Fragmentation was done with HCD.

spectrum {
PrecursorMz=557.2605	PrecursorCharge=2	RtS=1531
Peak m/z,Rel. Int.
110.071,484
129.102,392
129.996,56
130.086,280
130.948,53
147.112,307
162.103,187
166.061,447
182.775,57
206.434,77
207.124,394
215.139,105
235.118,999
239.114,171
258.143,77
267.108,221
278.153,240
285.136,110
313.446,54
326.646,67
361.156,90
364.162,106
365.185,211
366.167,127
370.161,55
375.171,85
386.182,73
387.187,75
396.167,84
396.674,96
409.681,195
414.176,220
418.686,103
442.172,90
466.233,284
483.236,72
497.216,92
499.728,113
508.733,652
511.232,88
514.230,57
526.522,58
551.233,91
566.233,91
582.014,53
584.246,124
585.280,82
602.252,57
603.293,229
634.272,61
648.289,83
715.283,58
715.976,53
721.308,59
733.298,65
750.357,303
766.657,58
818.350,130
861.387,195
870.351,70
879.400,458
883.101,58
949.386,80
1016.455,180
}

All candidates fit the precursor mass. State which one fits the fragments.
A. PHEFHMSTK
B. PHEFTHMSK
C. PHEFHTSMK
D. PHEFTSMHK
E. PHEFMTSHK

Candidate C. Matched fragment ions of the b and y series: 11 for A, 11 for B, 15 for C, 9 for D and 9 for E.

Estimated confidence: 99%
Peak annotations:
ion	m/z
imm H	110.071
y1-H2O	129.102
y1-NH3	130.086
y1	147.112
a2	207.124
b2	235.118
internal HT	239.114
internal HE	267.108
y2	278.153
internal FH	285.136
b3	364.162
y3	365.185
b6-H2O++	366.167
b6++	375.171
internal FHT	386.182
internal HEF-H2O	396.167
b7-H2O++	409.681
internal HEF	414.176
b7++	418.686
y4	466.233
a4	483.236
y8-H2O++	499.728
y8++	508.733
b4	511.232
internal HEFH	551.233
y5-H2O	585.280
y5	603.293
b5	648.289
y6	750.357
b7-H2O	818.350
y7-H2O	861.387
y7	879.400
y8	1016.455